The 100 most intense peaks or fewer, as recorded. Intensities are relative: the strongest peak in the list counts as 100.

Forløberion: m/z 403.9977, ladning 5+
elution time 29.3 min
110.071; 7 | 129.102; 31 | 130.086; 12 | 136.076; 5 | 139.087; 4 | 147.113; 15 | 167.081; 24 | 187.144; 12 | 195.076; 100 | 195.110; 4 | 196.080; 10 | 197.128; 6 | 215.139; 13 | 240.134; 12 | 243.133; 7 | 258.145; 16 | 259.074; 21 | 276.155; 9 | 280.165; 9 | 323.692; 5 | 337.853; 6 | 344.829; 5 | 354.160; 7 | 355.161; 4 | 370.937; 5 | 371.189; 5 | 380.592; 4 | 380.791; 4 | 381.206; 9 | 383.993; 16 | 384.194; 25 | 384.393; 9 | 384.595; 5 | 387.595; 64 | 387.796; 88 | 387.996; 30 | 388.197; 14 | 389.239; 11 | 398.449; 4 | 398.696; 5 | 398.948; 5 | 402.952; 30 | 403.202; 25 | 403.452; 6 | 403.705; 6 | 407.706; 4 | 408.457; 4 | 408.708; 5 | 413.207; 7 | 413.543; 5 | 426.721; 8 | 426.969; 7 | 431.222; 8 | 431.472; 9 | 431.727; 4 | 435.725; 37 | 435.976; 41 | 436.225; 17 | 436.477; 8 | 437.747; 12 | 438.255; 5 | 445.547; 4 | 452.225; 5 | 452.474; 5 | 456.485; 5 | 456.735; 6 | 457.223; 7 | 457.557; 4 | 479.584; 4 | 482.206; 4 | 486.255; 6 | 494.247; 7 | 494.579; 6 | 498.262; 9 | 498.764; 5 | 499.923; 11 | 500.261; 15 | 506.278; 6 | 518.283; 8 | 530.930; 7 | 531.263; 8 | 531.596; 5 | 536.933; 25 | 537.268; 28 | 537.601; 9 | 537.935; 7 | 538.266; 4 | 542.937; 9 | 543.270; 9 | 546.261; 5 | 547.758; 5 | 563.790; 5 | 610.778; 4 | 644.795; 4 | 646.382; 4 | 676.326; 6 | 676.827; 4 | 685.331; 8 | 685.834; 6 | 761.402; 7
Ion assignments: 110.071 is imm H, 129.102 is y1-H2O, 130.086 is y1-NH3, 147.113 is y1, 258.145 is y2-H2O, 259.074 is b2-H2O, 276.155 is y2, 323.692 is y5^2, 337.853 is y8^3, 381.206 is y6^2, 389.239 is y3, 437.747 is y7^2, 457.223 is y11^3, 457.557 is y11^3 isotope, 499.923 is y12^3, 500.261 is y12^3 isotope, 506.278 is y8^2, 518.283 is y4, 542.937 is y13^3, 543.270 is y13^3 isotope, 563.790 is y9^2, 646.382 is y5, 676.326 is y11-H2O^2, 676.827 is y11-H2O^2 isotope, 685.331 is y11^2, 685.834 is y11^2 isotope, 761.402 is y6
Sequences that fit:
1) EM[+15.9949]IEKDQDHLDKEIEK [near certain, 99%]
Mods: oxidation on M2
Theoretical neutral mass: 2014.9517 Da
Mass error: +0.2 ppm
From protein: p53 and DNA damage-regulated protein 1 (PDRG1, Q9NUG6)
Measured neutral mass: 2014.952 Da

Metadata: The sample is from Homo sapiens. The protease here was trypsin. Fragmentation: HCD.